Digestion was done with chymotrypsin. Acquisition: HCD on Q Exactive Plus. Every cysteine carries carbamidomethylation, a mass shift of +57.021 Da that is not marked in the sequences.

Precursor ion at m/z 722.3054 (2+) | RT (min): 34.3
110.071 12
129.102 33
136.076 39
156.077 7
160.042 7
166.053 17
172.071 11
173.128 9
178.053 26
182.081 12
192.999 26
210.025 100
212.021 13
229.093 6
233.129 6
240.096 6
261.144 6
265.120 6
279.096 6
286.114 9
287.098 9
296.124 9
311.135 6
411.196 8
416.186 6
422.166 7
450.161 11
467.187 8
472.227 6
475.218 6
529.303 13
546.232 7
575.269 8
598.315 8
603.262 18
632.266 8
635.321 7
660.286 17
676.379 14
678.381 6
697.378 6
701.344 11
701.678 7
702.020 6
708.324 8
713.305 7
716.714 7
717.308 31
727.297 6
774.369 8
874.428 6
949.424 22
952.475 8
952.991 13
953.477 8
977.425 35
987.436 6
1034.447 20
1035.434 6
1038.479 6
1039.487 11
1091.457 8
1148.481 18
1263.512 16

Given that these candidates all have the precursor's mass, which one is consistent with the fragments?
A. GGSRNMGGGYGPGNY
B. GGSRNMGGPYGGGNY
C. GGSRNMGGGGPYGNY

Which one? B, GGSRNMGGPYGGGNY.

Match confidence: confident, 99%
Peaks accounted for: 182.081 [y1] | 296.124 [y2] | 467.187 [y5] | 727.297 [y7] | 472.227 [b5] | 603.262 [b6] | 660.286 [b7] | 717.308 [b8] | 977.425 [b10] | 1034.447 [b11] | 1091.457 [b12] | 546.232 [b12^2] | 1148.481 [b13] | 279.096 [y2-17] | 450.161 [y5-17] | 575.269 [a6] | 949.424 [a10] | 713.305 [precursor-18^2] | 172.071 [int. GGG] | 229.093 [int. GGN] | 286.114 [int. GGGN] | 136.076 [imm Y]